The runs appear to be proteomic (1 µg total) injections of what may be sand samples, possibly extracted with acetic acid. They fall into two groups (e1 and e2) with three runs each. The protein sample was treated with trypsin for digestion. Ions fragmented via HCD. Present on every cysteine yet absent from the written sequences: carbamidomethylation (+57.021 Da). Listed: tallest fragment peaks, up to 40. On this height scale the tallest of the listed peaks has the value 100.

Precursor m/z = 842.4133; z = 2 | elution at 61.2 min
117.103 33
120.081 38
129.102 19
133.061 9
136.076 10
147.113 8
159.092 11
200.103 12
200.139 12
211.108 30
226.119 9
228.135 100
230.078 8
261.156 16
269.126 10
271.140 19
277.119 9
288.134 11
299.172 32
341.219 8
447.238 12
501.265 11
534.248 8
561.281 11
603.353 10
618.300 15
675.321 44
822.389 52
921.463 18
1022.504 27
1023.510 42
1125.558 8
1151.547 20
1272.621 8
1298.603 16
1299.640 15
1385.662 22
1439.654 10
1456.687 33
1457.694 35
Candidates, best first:
1. VQASFETVFGGNWNK	confident
Modified residues: none
Calculated mass: 1682.8053 Da
Mass error: +4.0 ppm
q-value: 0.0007
Stretches of unproven order: V1-Q2, S4-F5
Fragment annotation: 228.135 = b2+; 822.389 = y7+; 675.321 = y6+; 120.081 = imm(F); 1457.694 = y13+ iso1; 1456.687 = y13+; 299.172 = b3+; 211.108 = b2-NH3+; 1022.504 = y9+; 1385.662 = y12+; 1151.547 = y10+; 129.102 = y1-H2O+; 921.463 = y8+; 261.156 = y2+; 618.300 = y5+; 200.103 = int(QA); 447.238 = y3+; 200.139 = a2+; 159.092 = imm(W); 561.281 = y4+; 1439.654 = y13-NH3+; 277.119 = int(FE); 147.113 = y1+